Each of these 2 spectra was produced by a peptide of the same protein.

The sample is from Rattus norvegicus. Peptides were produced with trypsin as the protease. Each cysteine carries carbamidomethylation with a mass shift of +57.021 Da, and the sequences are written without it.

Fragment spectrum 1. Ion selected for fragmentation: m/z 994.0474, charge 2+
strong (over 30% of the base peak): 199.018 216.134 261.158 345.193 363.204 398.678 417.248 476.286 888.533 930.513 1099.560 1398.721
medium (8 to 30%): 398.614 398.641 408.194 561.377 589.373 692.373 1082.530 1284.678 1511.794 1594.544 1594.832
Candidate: SKFLINGKPFYFQGVNK
Probability correct: 0.99
Assignments:
b2: 216.13
y2: 261.16
b3-H2O: 345.19
b3: 363.20
int(PFY): 408.19
y4: 417.25
b4: 476.29
a5: 561.38
b5: 589.37
y6: 692.37
b8: 888.53
y9-NH3: 1082.53
y9: 1099.56
y11: 1284.68
y12: 1398.72
y13: 1511.79

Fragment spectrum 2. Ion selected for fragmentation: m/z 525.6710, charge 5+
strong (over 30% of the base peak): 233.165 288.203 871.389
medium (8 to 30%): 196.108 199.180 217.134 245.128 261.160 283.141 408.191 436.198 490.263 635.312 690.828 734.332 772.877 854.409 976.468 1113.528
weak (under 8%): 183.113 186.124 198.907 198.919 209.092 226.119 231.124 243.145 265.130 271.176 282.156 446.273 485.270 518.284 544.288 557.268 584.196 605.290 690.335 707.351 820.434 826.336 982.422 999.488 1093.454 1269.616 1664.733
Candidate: FLINGKPFYFQGVNKHEDSDIR
Probability correct: 0.99
Assignments:
int(GK): 186.12
int(PF-CO): 217.13
a2: 233.17
int(NK): 243.15
int(PF): 245.13
b2: 261.16
y2-NH3: 271.18
y2: 288.20
int(PFY): 408.19
y7 2+: 436.20
y4: 490.26
y9 2+: 557.27
y5: 605.29
y11 2+: 635.31
y12-H2O 2+: 690.34
y12-NH3 2+: 690.83
y6: 734.33
y13 2+: 772.88
y14 2+: 854.41
y7: 871.39
y16 2+: 976.47
y8: 999.49
y9: 1113.53
y11: 1269.62

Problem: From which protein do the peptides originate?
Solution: Beta-glucuronidase (Gusb, P06760).

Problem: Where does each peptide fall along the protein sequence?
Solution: SKFLINGKPFYFQGVNK (330-346), FLINGKPFYFQGVNKHEDSDIR (332-353).

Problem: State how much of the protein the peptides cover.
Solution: 24 of 648 residues (4%).